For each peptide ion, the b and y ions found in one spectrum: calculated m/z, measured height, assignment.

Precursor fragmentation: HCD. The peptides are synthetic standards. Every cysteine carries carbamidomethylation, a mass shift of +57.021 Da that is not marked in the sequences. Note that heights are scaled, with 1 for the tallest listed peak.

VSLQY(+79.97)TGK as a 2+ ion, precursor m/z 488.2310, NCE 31
147.113(0.040) = y1
187.108(0.360) = b2
204.134(0.100) = y2
300.192(0.010) = b3
305.182(0.200) = y3
338.639(0.070) = y5++
395.181(0.270) = y6++
428.250(0.010) = b4
438.697(0.040) = y7++
548.212(0.700) = y4
676.270(0.520) = y5
789.354(0.730) = y6
876.386(1.000) = y7

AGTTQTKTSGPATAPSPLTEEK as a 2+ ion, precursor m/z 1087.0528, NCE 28
276.155(0.100) = y2
506.246(0.200) = y4
560.267(0.100) = b6
688.362(0.200) = b7
716.383(0.600) = y6
789.410(0.300) = b8
876.442(0.200) = b9
900.467(1.000) = y8
921.976(0.100) = y18++
933.464(0.200) = b10
971.504(0.400) = y9
972.500(0.300) = y19++
1072.552(0.200) = y10
1202.601(0.200) = b13
1240.642(0.400) = y12
1273.638(0.400) = b14
1297.663(0.400) = y13
1384.695(0.500) = y14
1457.723(0.300) = b16
1485.743(0.500) = y15
1613.838(0.200) = y16

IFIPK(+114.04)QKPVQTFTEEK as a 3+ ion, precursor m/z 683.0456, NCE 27
147.113(0.020) = y1
261.160(0.370) = b2
276.155(0.020) = y2
374.244(0.030) = b3
506.246(0.010) = y4
539.774(0.010) = y9++
653.314(0.010) = y5
754.362(0.020) = y6
788.920(0.040) = y12++
837.446(1.000) = y13++
882.420(0.020) = y7
893.989(0.270) = y14++
967.523(0.060) = y15++
1078.542(0.060) = y9
1206.636(0.010) = y10
1334.695(0.010) = y11

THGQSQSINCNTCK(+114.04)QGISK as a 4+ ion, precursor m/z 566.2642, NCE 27
147.113(0.080) = y1
234.145(0.220) = y2
239.114(0.070) = b2
256.117(0.030) = b5++
320.146(0.050) = b6++
363.662(0.110) = b7++
404.250(0.120) = y4
424.194(0.180) = b4
467.742(0.040) = y7++
511.226(0.140) = b5
512.913(0.050) = y12+++
532.309(0.080) = y5
575.288(0.050) = y9++
639.284(0.140) = b6
655.303(0.260) = y10++
656.307(0.090) = y16+++
712.324(1.000) = y11++
726.317(0.260) = b7
768.867(0.250) = y12++
774.447(0.040) = y6
812.383(0.510) = y13++
934.477(0.060) = y7
1149.568(0.060) = y9

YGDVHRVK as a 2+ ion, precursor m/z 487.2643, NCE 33
147.113(0.260) = y1
221.092(0.210) = b2
246.181(0.100) = y2
270.174(0.210) = y4++
319.708(0.420) = y5++
336.119(0.630) = b3
364.677(0.120) = b6++
377.222(0.190) = y6++
402.282(0.340) = y3
405.733(0.800) = y7++
414.212(0.060) = b7++
539.341(1.000) = y4
572.246(0.080) = b5
638.410(0.450) = y5
728.347(0.170) = b6
753.437(0.370) = y6
810.458(0.930) = y7
827.416(0.040) = b7

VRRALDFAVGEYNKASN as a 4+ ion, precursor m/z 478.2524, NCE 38
133.061(0.120) = y1
206.643(0.020) = b3++
220.093(0.010) = y2
356.217(1.000) = b6++
419.225(0.080) = y4
429.751(0.360) = b7++
465.269(0.620) = b8++
514.804(0.130) = b9++
533.268(0.100) = y5
543.314(0.290) = b10++
564.306(0.030) = b15+++
593.316(0.020) = b16+++
607.836(0.260) = b11++
689.367(0.020) = b12++
696.331(0.040) = y6
711.426(0.030) = b6
746.389(0.040) = b13++
858.494(0.030) = b7
929.532(0.030) = b8

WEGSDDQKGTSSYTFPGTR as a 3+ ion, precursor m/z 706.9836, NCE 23
316.129(0.240) = b2
430.241(0.280) = y4
577.309(0.120) = y5
678.357(0.240) = y6
715.357(0.080) = y13++
772.871(0.040) = y14++
830.384(0.040) = y15++
841.420(0.080) = y7
873.900(0.080) = y16++
902.411(1.000) = y17++
928.452(0.040) = y8
966.932(0.240) = y18++
1173.553(0.040) = y11

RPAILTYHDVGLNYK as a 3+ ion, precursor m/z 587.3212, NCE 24
147.113(0.220) = y1
310.176(0.150) = y2
326.711(0.050) = b6++
424.219(0.090) = y3
438.282(0.080) = b4
473.243(0.720) = y8++
476.772(0.610) = b8++
534.285(1.000) = b9++
537.303(0.050) = y4
551.366(0.150) = b5
554.775(0.200) = y9++
583.819(0.430) = b10++
594.325(0.370) = y5
605.299(0.070) = y10++
612.330(0.250) = b11++
652.414(0.270) = b6
668.872(0.230) = b12++
693.393(0.440) = y6
725.894(0.620) = b13++
802.428(0.180) = y14++
807.425(0.220) = b14++
808.420(0.920) = y7
815.477(0.730) = b7
945.479(0.240) = y8
1108.542(0.030) = y9
1209.590(0.020) = y10